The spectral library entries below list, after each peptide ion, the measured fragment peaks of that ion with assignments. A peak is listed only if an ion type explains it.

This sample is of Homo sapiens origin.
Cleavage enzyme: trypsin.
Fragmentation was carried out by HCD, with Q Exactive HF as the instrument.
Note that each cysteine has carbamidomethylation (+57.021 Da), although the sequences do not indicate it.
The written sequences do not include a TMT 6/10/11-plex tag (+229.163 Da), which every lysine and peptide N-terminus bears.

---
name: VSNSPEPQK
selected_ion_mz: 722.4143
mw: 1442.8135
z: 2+
productMz: [230.170, 301.244, 329.238, 376.276, 416.270, 502.319, 504.335, 512.303, 530.314, 589.350, 599.335, 601.387, 617.345, 712.420, 713.901, 730.429, 815.445, 827.482, 843.440, 914.514, 1115.589]
h: [100, 18, 18, 26, 8, 6, 5, 4, 13, 12, 3, 59, 15, 4, 4, 3, 10, 16, 15, 5, 7]
ann: ["cleaved tag", "a1+", "b1+", "y1+", "b2+", "a3+", "y2+", "b3-H2O+", "b3+", "a4+", "b4-H2O+", "y3+", "b4+", "y4-H2O+", "precursor-NH3++", "y4+", "a6+", "y5+", "b6+", "y6+", "y8+"]
Reliability: 99%

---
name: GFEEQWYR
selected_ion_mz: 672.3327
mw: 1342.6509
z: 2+
productMz: [112.087, 120.081, 136.076, 158.092, 159.092, 175.119, 230.170, 240.098, 258.108, 259.197, 277.118, 287.191, 321.156, 338.182, 406.265, 434.260, 507.235, 524.261, 535.307, 563.303, 652.320, 664.350, 692.345, 781.362, 792.408, 820.403, 910.405, 978.488, 1006.483, 1057.472]
h: [9, 28, 68, 21, 100, 79, 78, 8, 8, 9, 13, 22, 22, 13, 18, 24, 8, 10, 15, 53, 31, 27, 77, 19, 37, 93, 6, 16, 12, 9]
ann: ["immonium R-NH3", "immonium F", "immonium Y", "y1-NH3+", "immonium W", "y1+", "cleaved tag", "internal EQ-H2O", "internal EQ", "a1+", "internal FE", "b1+", "y2-NH3+", "y2+", "a2+", "b2+", "y3-NH3+", "y3+", "a3+", "b3+", "y4+", "a4+", "b4+", "y5+", "a5+", "b5+", "y6+", "a6+", "b6+", "y7+"]
Reliability: 99%

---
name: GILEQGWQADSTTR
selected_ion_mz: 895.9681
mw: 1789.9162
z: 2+
productMz: [112.087, 158.092, 159.092, 175.119, 216.113, 230.170, 244.108, 259.140, 259.197, 276.167, 287.191, 315.145, 372.167, 372.281, 377.215, 400.276, 446.236, 447.220, 464.247, 485.365, 513.360, 579.274, 614.408, 642.403, 650.311, 742.467, 770.461, 778.370, 827.483, 985.568, 1013.564, 1021.470, 1132.504, 1141.621, 1149.530, 1278.572, 1279.573, 1327.686, 1328.686, 1391.656, 1392.658]
h: [7, 18, 33, 41, 5, 63, 8, 17, 19, 9, 73, 6, 6, 54, 5, 63, 8, 6, 100, 10, 36, 6, 12, 44, 6, 7, 23, 5, 38, 15, 10, 13, 6, 7, 9, 8, 9, 5, 7, 8, 14]
ann: ["immonium R-NH3", "y1-NH3+", "immonium W", "y1+", "internal GW-CO", "cleaved tag", "internal GW", "y2-NH3+", "a1+", "y2+", "b1+", "internal WQ", "internal QGW", "a2+", "y3+", "b2+", "y4-H2O+", "y4-NH3+", "y4+", "a3+", "b3+", "y5+", "a4+", "b4+", "y6+", "a5+", "b5+", "y7+", "b6+", "a7+", "b7+", "y9+", "y10-NH3+", "b8+", "y10+", "y11+", "y11+ M+1", "b10+", "b10+ M+1", "y12+", "y12+ M+1"]
Reliability: 99%

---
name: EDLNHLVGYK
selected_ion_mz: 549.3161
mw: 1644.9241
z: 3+
productMz: [110.072, 136.076, 223.155, 230.170, 251.150, 331.217, 359.213, 365.193, 376.276, 411.203, 419.717, 474.240, 539.339, 559.329, 587.324, 596.361, 673.372, 683.357, 695.429, 701.367, 808.513, 810.431, 821.399, 838.426]
h: [100, 3, 2, 25, 2, 2, 5, 1, 15, 4, 10, 31, 7, 3, 18, 30, 16, 1, 26, 83, 4, 4, 5, 5]
ann: ["immonium H", "immonium Y", "internal HL-CO", "cleaved tag", "internal HL", "a1+", "b1+", "internal LNH", "y1+", "b5-NH3++", "b5++", "b2+", "y2+", "a3+", "b3+", "y3+", "a4+", "b4-H2O+", "y4+", "b4+", "y5+", "a5+", "b5-NH3+", "b5+"]
Reliability: 99%